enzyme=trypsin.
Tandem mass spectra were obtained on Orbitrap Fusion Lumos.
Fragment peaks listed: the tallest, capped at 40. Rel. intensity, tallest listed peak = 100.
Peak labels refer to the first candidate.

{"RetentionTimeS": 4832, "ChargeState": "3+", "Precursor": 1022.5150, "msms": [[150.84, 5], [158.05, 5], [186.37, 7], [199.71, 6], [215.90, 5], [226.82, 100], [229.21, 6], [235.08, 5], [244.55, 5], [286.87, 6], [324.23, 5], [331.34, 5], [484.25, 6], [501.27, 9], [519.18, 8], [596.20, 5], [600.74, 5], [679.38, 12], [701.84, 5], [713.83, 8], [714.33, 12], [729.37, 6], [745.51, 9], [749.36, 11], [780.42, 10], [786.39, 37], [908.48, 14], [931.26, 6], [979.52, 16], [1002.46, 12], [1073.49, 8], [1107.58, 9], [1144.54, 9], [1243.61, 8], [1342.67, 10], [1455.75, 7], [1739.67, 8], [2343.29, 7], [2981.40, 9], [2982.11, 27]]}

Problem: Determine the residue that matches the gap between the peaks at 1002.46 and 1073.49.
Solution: A difference of 71.03 is observed; it matches alanine (A), residue mass 71.04.

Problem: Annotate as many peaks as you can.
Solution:
- y4, 501.27
- y6, 729.37
- y7, 786.39
- y9, 1002.46
- y10, 1073.49
- y11, 1144.54
- y12, 1243.61
- y13, 1342.67
- y14, 1455.75
- b3, 679.38
- b4, 780.42
- b6, 908.48
- b7, 979.52
- b8, 1107.58
- y4-17, 484.25

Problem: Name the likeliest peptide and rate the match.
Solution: [TMTpro]-NM[Oxidation]ITGAAQM[Oxidation]DGAILVVAATDGPMPQTR (prob. 0.99)

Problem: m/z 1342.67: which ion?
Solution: It is y13 at m/z 1342.67: the last 13 residues (VVAATDGPMPQTR), charge 1+.

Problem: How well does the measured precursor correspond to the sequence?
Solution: Expected m/z 1022.5178; deviation -2.8 ppm.

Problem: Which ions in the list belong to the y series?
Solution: y4, y6, y7, y9, y10, y11, y12, y13 and y14.